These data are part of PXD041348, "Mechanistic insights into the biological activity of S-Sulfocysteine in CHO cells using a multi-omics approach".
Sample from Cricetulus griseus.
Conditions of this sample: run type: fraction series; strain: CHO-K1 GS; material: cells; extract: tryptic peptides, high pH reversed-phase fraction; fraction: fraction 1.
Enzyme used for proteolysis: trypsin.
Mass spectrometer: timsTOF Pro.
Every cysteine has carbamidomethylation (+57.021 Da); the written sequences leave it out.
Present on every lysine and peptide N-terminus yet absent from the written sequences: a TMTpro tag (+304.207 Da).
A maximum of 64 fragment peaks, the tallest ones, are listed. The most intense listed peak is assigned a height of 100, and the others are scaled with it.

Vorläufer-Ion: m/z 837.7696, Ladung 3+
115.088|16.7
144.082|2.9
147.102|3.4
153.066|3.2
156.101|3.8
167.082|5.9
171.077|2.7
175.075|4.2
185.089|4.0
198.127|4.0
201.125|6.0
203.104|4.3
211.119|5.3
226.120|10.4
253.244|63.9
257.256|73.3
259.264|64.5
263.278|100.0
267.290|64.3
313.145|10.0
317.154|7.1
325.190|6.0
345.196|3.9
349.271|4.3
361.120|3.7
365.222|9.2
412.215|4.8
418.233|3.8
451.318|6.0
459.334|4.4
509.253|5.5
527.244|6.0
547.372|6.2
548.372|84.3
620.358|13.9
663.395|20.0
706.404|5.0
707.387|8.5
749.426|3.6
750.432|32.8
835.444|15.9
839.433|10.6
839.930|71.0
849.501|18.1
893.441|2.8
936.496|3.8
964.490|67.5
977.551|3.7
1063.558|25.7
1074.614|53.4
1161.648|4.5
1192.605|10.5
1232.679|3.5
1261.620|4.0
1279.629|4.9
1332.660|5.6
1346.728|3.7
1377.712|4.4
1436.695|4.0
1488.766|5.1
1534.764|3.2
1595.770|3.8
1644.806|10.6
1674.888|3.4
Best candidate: VTDSQEVESASPQVSDPK
Estimated probability: 99%
Runners-up: none
Modifications: only the fixed ones
Calculated mass: 2510.2997 Da
Mass error: -5.1 ppm
Explained intensity: 39%
Backbone bonds with an ion: 15 of 17
Observed mass: 2510.287 Da
Explained peaks: {"451.318": "y1 +K", "548.372": "y2 +P", "663.395": "y3 +D", "750.432": "y4 +S", "849.501": "y5 +V", "977.551": "y6 +Q", "1074.614": "y7 +P", "1161.648": "y8 +S", "1232.679": "y9 +A", "620.358": "b3 +VTD", "707.387": "b4 +S", "835.444": "b5 +Q", "964.490": "b6 +E", "1063.558": "b7 +V", "1192.605": "b8 +E", "1279.629": "b9 +S", "1534.764": "b12 +ASP", "1261.620": "b9-H2O", "1332.660": "b10-H2O", "1644.806": "b13-H2O", "936.496": "a6", "527.244": "int. PQVSD"}